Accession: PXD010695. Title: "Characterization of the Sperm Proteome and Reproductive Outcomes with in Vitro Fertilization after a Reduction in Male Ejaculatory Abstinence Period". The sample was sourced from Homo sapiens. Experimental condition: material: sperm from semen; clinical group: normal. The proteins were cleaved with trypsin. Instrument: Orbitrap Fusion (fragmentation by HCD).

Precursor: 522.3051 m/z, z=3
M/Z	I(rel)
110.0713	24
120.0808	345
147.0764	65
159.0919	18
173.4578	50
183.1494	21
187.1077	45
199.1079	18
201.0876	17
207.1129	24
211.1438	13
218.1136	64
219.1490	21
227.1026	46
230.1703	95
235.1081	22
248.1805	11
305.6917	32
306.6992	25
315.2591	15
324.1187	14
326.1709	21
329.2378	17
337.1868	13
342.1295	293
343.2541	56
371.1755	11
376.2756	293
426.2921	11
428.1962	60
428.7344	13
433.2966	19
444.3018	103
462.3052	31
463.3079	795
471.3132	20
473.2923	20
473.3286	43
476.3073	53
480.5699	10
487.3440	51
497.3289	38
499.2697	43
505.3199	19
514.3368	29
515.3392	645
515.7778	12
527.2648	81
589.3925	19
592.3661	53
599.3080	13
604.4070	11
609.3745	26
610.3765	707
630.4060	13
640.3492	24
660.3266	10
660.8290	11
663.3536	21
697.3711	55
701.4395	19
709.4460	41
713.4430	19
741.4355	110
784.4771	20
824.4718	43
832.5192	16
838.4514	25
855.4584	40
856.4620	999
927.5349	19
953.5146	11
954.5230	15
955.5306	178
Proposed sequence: (+229.16)-LTAPEDVFSK(+229.16) (prob. 99%)
PTMs: a TMT 6/10/11-plex tag on the N-terminus and a TMT 6/10/11-plex tag on K10
Formula: C66[13C]8H119N13[15N]2O21
Error: +1.3 ppm
Backbone bonds with an ion: 9 of 9
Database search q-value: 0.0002
Species: Homo sapiens
Explained peaks:
mz,ion
120.0808,immonium F
199.1079,PE-CO internal
207.1129,FS-CO internal
227.1026,PE internal
230.1703,whole tag
235.1081,FS internal
305.6917,y3 2+
315.2591,a1
324.1187,PED-H2O internal
342.1295,PED internal
343.2541,b1
376.2756,y1
426.2921,b2-H2O
444.3018,b2
463.3079,y2
487.3440,a3
497.3289,b3-H2O
515.3392,b3
592.3661,y3-H2O
610.3765,y3
709.4460,y4
713.4430,a5
741.4355,b5
824.4718,y5
838.4514,b6-H2O
856.4620,b6
927.5349,a7
953.5146,y6
955.5306,b7